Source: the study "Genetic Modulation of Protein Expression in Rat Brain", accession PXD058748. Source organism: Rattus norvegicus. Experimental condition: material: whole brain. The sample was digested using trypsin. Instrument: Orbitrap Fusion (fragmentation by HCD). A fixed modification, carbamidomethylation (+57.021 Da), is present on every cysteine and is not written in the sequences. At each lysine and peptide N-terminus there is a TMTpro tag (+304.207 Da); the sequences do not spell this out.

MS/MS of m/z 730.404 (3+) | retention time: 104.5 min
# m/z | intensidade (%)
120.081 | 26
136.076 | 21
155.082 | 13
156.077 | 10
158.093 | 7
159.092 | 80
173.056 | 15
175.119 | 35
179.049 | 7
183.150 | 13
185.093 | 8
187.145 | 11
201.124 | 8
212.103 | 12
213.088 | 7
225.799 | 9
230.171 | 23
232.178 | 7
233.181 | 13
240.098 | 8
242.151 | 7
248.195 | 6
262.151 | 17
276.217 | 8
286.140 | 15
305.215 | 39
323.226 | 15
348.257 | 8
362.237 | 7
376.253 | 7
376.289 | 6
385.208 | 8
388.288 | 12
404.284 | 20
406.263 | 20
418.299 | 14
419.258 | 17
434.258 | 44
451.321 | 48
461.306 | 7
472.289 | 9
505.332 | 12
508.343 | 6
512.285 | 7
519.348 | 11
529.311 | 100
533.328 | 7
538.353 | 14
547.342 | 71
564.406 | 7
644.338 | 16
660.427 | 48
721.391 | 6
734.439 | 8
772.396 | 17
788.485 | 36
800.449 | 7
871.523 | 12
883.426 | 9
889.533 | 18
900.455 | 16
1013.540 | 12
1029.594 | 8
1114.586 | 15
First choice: EILQTWTIQQDGPISR
Posterior probability: 99%
Chemical formula: C91[13C]7H158N24[15N]2O30
Calculated monoisotopic mass: 2188.1813 Da
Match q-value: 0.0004
Protein match: Kaptin (Actin binding protein) (Predicted), isoform CRA_a (Kptn, B2RYG4)
Position in protein: 236-251
Taxon: Rattus norvegicus
Observed mass: 2188.190 Da
Residues whose order the peaks leave open: P13-I14
Matched peaks: 529.311 y5; 159.092 immonium W; 547.342 b2; 660.427 b3; 434.258 b1; 305.215 cleaved tag; 788.485 b4; 175.119 y1; 406.263 a1; 889.533 b5; 262.151 y2; 772.396 y7; 644.338 y6; 900.455 y8; 1114.586 y10; 173.056 internal-DG; 155.082 internal-GP; 1013.540 y9; 871.523 b5-H2O; 519.348 a2; 472.289 y4; 883.426 y8-NH3; 201.124 internal-IS; 158.093 y1-NH3; 242.151 internal-LQ; 512.285 y5-NH3